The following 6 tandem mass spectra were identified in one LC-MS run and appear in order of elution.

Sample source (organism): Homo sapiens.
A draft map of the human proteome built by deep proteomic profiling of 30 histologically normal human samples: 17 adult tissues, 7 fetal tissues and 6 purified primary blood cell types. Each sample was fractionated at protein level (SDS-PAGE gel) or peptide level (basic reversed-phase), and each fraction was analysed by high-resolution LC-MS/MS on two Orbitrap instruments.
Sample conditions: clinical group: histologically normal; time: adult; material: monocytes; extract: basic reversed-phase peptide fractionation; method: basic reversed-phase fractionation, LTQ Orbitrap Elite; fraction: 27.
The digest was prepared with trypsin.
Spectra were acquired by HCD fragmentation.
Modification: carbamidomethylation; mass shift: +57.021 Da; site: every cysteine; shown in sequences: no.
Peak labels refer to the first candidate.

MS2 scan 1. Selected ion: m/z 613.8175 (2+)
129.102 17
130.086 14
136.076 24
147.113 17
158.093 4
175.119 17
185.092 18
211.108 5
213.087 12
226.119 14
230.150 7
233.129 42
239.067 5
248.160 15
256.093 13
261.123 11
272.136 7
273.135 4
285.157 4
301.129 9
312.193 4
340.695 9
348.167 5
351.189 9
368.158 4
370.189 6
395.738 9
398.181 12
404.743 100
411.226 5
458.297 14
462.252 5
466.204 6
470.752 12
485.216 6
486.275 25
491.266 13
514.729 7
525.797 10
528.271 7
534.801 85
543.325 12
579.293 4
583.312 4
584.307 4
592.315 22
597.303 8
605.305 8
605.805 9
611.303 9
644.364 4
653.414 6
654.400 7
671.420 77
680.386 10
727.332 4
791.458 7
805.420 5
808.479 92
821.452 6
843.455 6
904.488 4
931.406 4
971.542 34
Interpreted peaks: 404.74 = y7^2+, 808.48 = y7, 534.80 = y9^2+, 671.42 = y6, 233.13 = PY-CO internal, 971.54 = y8, 486.28 = y8^2+, 136.08 = Y immonium, 147.11 = y1, 129.10 = y1-H2O, 248.16 = y2, 130.09 = y1-NH3, 458.30 = y4, 256.09 = b2, 398.18 = PYH internal, 261.12 = PY internal, 525.80 = y9-H2O^2+, 351.19 = HGR internal, 395.74 = y7-H2O^2+, 611.30 = PYHGR internal, 301.13 = YH internal, 605.81 = precursor-NH3^2+ 13C, 605.31 = precursor-NH3^2+, 791.46 = y7-NH3, 230.15 = y2-H2O, 653.41 = y6-H2O, 273.14 = YH-CO internal, 312.19 = PLT internal
Candidate peptides:
* [Carbamyl]-DPYHGRPLTK: very strong, 99%
Organism: Homo sapiens

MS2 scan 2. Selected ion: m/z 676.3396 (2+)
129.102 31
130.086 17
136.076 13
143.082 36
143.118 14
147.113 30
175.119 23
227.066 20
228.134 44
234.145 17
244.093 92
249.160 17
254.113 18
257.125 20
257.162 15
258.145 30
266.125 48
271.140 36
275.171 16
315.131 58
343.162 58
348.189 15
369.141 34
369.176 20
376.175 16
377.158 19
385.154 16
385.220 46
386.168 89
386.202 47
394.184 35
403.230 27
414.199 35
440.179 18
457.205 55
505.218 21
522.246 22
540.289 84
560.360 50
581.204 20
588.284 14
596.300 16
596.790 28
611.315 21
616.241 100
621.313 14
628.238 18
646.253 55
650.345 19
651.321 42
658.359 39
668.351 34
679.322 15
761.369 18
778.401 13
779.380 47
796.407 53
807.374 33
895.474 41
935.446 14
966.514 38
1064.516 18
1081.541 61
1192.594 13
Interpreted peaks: 244.09 = QD internal, 386.17 = b3, 540.29 = y4, 1081.54 = y9, 315.13 = QDA internal, 457.21 = b4, 796.41 = y6, 266.13 = QH internal, 779.38 = y6-NH3, 386.20 = y3-NH3, 385.22 = y3-H2O, 228.13 = VQ internal, 651.32 = y5-NH3, 895.47 = y7, 966.51 = y8, 271.14 = b2, 143.08 = b1, 414.20 = QDAV internal, 394.18 = QQH internal, 369.14 = b3-NH3, 668.35 = y5, 129.10 = y1-H2O, 258.15 = y2-NH3, 147.11 = y1, 596.79 = y10-NH3^2+, 403.23 = y3, 522.25 = QQHQ internal, 257.13 = QQ internal, 254.11 = b2-NH3, 1064.52 = y9-NH3, 440.18 = b4-NH3, 130.09 = y1-NH3, 275.17 = y2, 596.30 = y10-H2O^2+, 257.16 = y2-H2O
Candidate peptides:
* [Carbamyl]-VQDAVQQHQQK: very strong, 99%
Organism: Homo sapiens

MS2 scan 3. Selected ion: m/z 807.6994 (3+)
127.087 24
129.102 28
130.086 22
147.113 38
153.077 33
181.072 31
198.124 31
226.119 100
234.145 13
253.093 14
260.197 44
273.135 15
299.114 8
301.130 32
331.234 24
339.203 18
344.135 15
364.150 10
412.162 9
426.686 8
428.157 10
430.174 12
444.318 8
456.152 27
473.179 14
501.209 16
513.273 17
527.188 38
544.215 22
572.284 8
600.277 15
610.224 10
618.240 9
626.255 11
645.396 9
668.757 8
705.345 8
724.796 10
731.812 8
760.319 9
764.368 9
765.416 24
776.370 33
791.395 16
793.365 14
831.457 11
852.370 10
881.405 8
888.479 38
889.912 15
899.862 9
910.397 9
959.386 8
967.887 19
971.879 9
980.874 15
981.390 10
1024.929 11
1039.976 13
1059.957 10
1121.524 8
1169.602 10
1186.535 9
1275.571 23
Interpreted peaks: 260.20 = y2, 147.11 = y1, 888.48 = y9, 153.08 = a1, 181.07 = b1, 129.10 = y1-H2O, 331.23 = y3, 130.09 = y1-NH3, 544.22 = b4, 513.27 = y10^2+, 889.91 = y18^2+, 980.87 = b19-NH3^2+, 344.14 = b2, 473.18 = b3, 831.46 = y8, 364.15 = YEA internal, 1169.60 = y12, 618.24 = b11-NH3^2+, 645.40 = y6, 444.32 = y4
Candidate peptides:
* [Carbamyl]-HYEAVHDAGNDSGHGGESNLALK: very strong, 99%
Organism: Homo sapiens

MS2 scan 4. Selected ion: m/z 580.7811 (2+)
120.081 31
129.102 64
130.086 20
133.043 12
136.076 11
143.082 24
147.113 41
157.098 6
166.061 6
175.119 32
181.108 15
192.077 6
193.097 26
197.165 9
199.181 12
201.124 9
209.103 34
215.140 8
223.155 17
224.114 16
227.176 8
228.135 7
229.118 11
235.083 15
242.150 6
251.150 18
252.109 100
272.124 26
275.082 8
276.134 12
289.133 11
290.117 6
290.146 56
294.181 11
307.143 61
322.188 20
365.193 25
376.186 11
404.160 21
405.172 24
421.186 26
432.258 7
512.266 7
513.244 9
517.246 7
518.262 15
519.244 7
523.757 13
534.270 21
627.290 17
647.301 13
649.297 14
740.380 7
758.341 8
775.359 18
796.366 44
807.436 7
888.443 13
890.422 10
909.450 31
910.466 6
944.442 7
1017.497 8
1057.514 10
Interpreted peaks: 252.11 = b2, 129.10 = y1-H2O, 307.14 = y2, 796.37 = y6, 147.11 = y1, 120.08 = F immonium, 909.45 = y7, 421.19 = y3, 365.19 = b3, 534.27 = y4, 404.16 = y3-NH3, 130.09 = y1-NH3, 251.15 = HL internal, 627.29 = b5, 223.16 = HL-CO internal, 224.11 = a2, 649.30 = y5, 523.76 = y8^2+, 133.04 = C(cam) immonium, 376.19 = LFD internal, 229.12 = DL internal, 289.13 = y2-H2O, 513.24 = HLFD internal, 201.12 = DL-CO internal, 275.08 = NC internal, 517.25 = y4-NH3, 228.14 = LN internal, 512.27 = b4, 290.12 = y2-NH3
Candidate peptides:
* [Carbamyl]-AHLFDLNCK: very strong, 99%
Organism: Homo sapiens

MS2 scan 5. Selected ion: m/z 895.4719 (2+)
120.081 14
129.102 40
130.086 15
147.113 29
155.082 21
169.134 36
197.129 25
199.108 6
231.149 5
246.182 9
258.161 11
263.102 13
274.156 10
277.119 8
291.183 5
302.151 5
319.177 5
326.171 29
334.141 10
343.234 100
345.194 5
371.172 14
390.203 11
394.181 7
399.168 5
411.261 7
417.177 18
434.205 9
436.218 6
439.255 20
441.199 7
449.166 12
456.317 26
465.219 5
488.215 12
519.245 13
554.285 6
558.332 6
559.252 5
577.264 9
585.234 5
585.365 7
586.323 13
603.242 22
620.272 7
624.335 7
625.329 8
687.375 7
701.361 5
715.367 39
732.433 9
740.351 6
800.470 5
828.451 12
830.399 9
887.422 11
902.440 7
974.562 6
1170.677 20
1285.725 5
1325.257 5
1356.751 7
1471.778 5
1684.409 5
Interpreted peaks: 343.23 = y3, 129.10 = y1-H2O, 715.37 = b12-H2O^2+, 169.13 = PV-CO internal, 326.17 = PVE internal, 147.11 = y1, 456.32 = y4, 197.13 = PV internal, 603.24 = b5-NH3, 439.26 = PVEL internal, 1170.68 = y10, 417.18 = b3-NH3, 130.09 = y1-NH3, 120.08 = F immonium, 519.25 = ELFE internal, 586.32 = PVELF internal, 263.10 = FD internal, 449.17 = FDAD internal, 488.22 = b4-NH3, 390.20 = ELF internal, 334.14 = FDA internal, 434.21 = b3, 732.43 = y6, 246.18 = y2, 277.12 = FE internal, 585.37 = y5, 441.20 = DPVE internal, 620.27 = b5, 1356.75 = y12, 974.56 = y8, 291.18 = a2, 302.15 = b2-NH3, 319.18 = b2, 1285.73 = y11, 1471.78 = y13
Candidate peptides:
* [Carbamyl]-KFDADPVELFEIPVK: very strong, 99%
Organism: Homo sapiens

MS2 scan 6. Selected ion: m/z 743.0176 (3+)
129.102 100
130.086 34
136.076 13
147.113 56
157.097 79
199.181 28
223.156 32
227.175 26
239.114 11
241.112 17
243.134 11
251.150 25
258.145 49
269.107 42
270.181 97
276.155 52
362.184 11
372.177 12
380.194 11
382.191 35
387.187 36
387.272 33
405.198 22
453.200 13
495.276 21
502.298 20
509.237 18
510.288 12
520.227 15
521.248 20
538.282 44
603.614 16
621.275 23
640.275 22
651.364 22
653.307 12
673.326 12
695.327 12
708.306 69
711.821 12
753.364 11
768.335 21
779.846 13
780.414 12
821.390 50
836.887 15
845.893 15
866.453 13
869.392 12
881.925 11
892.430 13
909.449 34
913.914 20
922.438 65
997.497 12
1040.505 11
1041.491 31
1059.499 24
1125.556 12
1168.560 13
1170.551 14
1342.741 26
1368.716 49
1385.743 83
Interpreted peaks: 129.10 = a1, 270.18 = b2, 157.10 = b1, 708.31 = y6, 922.44 = y8, 147.11 = y1, 276.16 = y2, 821.39 = y7, 258.15 = y2-H2O, 538.28 = b4, 269.11 = MH internal, 387.19 = y3-H2O, 382.19 = LMH internal, 909.45 = b7, 130.09 = y1-NH3, 223.16 = HL-CO internal, 1041.49 = y9-H2O, 251.15 = HL internal, 1059.50 = y9, 621.28 = y5, 651.36 = b5, 405.20 = y3, 495.28 = LMHL internal, 913.91 = y15^2+, 521.25 = y9-H2O^2+, 509.24 = HLEE internal, 241.11 = MH-CO internal, 520.23 = y4, 845.89 = b14-NH3^2+, 1168.56 = b9, 779.85 = y13-H2O^2+, 695.33 = b11-NH3^2+, 510.29 = a4, 372.18 = LEE internal, 780.41 = b6, 653.31 = b10^2+, 362.18 = HLE-H2O internal, 380.19 = HLE internal, 239.11 = HT internal, 243.13 = LE internal
Candidate peptides:
* [Carbamyl]-LLMHLEEMQHTISTDEEK: very strong, 99%
Organism: Homo sapiens